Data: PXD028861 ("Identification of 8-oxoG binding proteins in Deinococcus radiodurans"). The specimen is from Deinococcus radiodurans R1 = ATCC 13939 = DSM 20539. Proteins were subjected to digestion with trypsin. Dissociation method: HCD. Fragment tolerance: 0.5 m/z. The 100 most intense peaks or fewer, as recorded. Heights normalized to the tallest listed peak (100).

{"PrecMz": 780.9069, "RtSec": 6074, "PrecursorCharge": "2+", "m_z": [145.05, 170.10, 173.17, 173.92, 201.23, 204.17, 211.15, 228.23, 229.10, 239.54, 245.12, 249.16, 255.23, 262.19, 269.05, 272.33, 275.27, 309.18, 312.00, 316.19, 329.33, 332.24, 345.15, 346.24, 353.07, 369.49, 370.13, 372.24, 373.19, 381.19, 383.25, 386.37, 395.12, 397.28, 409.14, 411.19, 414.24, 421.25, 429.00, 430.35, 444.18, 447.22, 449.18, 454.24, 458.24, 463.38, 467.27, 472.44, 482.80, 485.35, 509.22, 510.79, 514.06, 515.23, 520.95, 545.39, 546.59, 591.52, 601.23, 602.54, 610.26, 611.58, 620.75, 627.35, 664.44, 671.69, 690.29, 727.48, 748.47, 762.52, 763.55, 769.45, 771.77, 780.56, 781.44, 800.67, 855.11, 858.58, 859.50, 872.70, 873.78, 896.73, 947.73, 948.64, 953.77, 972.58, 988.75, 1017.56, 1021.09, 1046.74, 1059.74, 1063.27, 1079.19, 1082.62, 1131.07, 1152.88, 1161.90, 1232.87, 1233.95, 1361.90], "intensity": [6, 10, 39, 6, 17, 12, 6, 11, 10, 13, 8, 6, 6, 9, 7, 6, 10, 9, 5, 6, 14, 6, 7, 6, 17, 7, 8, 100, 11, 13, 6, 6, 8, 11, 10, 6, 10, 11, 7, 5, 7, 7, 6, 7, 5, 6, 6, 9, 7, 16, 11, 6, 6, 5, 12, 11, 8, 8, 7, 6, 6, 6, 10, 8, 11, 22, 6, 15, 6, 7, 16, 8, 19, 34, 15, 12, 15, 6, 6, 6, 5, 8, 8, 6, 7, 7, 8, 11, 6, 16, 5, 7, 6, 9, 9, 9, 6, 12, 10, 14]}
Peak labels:
204.17  y2
275.27  y3
372.24  y4
485.35  y5
671.69  y6
800.67  y7
947.73  y8
1046.74  y9
1232.87  y11
201.23  b2
329.33  b3
383.25  b4-NH3
872.70  b8-H2O
1059.74  b9-NH3
173.17  a2
373.19  y4 isotope
948.64  y8 isotope
1233.95  y11 isotope
Top hit: TVQADVFEWLPAGK
Assignment confidence: confident
PTMs: none | Error: +0.5 ppm | Share of listed intensity explained: 31% | Backbone bonds with an ion: 10 of 13 | Taxon: Deinococcus radiodurans | Observed mass: 1559.799 Da